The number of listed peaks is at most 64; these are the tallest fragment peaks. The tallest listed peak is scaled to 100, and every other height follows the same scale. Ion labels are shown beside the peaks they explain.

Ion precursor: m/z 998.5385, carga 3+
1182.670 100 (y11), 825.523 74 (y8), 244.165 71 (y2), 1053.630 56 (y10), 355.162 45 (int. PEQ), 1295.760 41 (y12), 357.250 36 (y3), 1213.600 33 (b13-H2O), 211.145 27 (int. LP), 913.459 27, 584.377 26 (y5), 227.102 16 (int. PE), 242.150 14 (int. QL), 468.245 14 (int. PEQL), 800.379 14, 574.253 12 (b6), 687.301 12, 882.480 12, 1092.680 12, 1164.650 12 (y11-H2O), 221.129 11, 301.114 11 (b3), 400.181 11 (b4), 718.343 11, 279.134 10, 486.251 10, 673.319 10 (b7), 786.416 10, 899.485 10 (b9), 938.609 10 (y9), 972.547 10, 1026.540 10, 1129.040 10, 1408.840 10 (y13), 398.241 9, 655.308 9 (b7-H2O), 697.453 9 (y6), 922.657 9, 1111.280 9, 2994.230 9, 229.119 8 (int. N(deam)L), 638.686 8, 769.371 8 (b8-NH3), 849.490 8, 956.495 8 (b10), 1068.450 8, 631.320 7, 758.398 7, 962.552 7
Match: NEGVSSVLLGSSTPEQLIEN(deam)LGAIQVLPK
Probability: 99%
Chemical formula: C131H221N33O46; Theoretical neutral mass: 2992.5968 Da; Share of listed intensity explained: 74%; Bond coverage: 16 of 28; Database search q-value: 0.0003; Protein's organism: Mus musculus; Precursor neutral mass: 2992.594 Da

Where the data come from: Biological source: Mus musculus. Sample conditions: material: brain. The peptides come from proteins digested with trypsin. Instrument for these spectra: Q Exactive.